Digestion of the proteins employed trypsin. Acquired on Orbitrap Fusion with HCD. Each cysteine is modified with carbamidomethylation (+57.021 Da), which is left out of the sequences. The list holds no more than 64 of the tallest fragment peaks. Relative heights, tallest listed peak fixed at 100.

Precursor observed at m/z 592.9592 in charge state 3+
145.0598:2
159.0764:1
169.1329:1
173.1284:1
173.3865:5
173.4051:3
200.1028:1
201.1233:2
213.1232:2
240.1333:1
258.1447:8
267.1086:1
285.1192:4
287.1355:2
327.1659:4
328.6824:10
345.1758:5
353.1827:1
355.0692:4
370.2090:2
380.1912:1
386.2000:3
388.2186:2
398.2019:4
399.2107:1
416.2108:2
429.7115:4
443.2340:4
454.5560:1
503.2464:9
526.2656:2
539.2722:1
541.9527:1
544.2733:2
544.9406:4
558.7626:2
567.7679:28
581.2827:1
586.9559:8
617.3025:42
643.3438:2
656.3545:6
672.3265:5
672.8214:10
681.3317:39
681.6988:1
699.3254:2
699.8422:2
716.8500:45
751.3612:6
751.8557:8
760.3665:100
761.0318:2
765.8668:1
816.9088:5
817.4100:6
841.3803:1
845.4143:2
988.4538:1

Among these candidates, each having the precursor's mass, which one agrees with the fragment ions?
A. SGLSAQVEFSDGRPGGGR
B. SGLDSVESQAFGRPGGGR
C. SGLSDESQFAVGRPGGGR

SGLSAQVEFSDGRPGGGR, option A.

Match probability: 0.99
Fragment assignments: 145.0598 [b2] | 159.0764 [int SA] | 173.1284 [int LS-CO] | 200.1028 [int AQ] | 201.1233 [int LS] | 240.1333 [b3-H2O] | 258.1447 [b3] | 287.1355 [int SAQ] | 327.1659 [b4-H2O] | 328.6824 [y7 2+] | 345.1758 [b4] | 386.2000 [y8 2+] | 388.2186 [a5] | 398.2019 [b5-H2O] | 416.2108 [b5] | 429.7115 [y9 2+] | 443.2340 [y5] | 503.2464 [y10 2+] | 526.2656 [b6-H2O] | 544.2733 [b6] | 544.9406 [y16 3+] | 558.7626 [y11-H2O 2+] | 567.7679 [y11 2+] | 586.9559 [precursor-H2O 3+] | 617.3025 [y12 2+] | 643.3438 [b7] | 656.3545 [y7] | 672.3265 [y13-H2O 2+] | 672.8214 [y13-NH3 2+] | 681.3317 [y13 2+] | 716.8500 [y14 2+] | 751.3612 [y15-H2O 2+] | 751.8557 [y15-NH3 2+] | 760.3665 [y15 2+] | 816.9088 [y16 2+] | 817.4100 [y16 2+ iso1] | 841.3803 [y9-NH3] | 845.4143 [y17 2+]